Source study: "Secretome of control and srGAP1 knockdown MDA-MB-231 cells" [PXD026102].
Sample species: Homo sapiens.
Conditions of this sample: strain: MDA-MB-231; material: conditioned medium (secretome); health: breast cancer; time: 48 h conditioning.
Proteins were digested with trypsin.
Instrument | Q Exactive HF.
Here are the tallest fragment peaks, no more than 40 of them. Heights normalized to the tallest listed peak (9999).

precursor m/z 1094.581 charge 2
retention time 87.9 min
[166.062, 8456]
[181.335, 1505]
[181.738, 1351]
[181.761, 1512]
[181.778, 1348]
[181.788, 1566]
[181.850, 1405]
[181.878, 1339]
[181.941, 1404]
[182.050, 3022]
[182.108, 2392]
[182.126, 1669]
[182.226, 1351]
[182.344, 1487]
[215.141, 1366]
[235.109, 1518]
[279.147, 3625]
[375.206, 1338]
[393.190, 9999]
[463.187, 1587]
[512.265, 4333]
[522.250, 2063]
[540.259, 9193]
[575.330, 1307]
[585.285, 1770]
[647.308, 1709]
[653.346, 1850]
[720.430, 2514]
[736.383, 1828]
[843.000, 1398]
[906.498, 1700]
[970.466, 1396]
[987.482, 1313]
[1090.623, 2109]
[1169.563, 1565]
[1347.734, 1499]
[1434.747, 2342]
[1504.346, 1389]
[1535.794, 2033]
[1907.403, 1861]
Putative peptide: (fo)-HLNFLTSEQALADFAELIK (strong, 90%)
Chemical formula: C100H154N24O31
Bonds covered: 12 of 18
Protein match: Lysosomal Pro-X carboxypeptidase (PRCP, P42785)
Organism: Homo sapiens
Residues the ladder does not order: A12-D13, F14-K19
Annotation: 393.19: b3 | 540.26: b4 | 166.06: b1 | 512.27: a4 | 279.15: b2 | 720.43: y6 | 1434.75: y13 | 1090.62: y10 | 522.25: b4-18 | 1535.79: y14 | 653.35: b5 | 736.38: b6-18 | 585.29: b10^2 | 906.50: y8 | 463.19: internal-DFAE | 1169.56: b10 | 1347.73: y12 | 970.47: b8 | 215.14: internal-LT | 375.21: internal-LNF